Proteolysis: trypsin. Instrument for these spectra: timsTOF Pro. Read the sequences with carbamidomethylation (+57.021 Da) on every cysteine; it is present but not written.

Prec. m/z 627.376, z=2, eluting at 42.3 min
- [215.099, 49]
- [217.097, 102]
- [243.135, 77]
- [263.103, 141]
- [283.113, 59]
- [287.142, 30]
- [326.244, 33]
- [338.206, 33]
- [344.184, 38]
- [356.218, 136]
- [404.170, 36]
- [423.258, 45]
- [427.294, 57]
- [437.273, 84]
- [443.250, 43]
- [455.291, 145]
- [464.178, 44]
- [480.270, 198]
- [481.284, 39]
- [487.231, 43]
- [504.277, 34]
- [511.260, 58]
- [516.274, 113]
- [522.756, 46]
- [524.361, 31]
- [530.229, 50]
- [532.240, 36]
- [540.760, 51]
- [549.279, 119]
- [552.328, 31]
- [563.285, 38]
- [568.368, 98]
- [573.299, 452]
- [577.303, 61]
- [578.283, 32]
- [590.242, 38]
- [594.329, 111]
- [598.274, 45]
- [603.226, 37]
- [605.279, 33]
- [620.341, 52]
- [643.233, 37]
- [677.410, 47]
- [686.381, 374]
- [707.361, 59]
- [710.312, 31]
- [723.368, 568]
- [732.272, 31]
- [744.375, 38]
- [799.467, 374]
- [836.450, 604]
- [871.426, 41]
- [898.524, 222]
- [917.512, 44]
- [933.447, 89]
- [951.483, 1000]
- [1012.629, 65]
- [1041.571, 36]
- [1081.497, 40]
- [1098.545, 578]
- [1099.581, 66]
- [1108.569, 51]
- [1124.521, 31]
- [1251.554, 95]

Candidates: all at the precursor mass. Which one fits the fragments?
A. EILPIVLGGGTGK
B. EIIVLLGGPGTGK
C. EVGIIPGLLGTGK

B, which is EIIVLLGGPGTGK. The b and y ion matches total 3 for A, 9 for B and 0 for C.

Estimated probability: 99%
What each peak is: 573.299 y7 | 686.381 y8 | 799.467 y9 | 898.524 y10 | 455.291 b4 | 356.218 b3 | 516.274 y6 | 568.368 b5 | 437.273 b4-H2O | 243.135 b2 | 427.294 a4 | 326.244 internal-IIV | 338.206 b3-H2O
Further peaks fit a co-eluting peptide: GVFDLENGYLK, 2+, precursor 627.82. Ions: 423.258 y3 | 723.368 y6 | 836.450 y7 | 951.483 y8 | 1098.545 y9